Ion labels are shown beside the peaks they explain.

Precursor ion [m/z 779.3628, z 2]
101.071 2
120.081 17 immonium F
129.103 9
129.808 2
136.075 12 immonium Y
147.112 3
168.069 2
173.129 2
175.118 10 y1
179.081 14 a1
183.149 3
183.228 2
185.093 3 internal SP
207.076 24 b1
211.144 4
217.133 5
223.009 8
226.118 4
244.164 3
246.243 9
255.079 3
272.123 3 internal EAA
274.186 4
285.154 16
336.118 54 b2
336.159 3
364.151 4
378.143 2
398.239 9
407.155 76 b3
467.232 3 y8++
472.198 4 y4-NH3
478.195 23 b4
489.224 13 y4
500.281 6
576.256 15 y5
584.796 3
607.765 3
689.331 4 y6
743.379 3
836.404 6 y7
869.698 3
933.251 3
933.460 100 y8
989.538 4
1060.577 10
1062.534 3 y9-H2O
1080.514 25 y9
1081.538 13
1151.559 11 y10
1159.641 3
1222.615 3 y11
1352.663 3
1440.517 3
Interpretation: [+43.0058]-YEAAFPFLSPC[+57.0215]GR
Estimated confidence: 0.99
Mods: carbamylation on the N-terminus and carbamidomethylation on C11
Cleavages seen: 10 of 12
Species: Homo sapiens

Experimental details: Taxonomy: Homo sapiens. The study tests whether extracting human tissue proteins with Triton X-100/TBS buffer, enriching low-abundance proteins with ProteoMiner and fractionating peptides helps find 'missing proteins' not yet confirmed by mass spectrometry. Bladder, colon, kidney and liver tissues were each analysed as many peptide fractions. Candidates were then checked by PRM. The sample was digested using trypsin. Precursor fragmentation: HCD.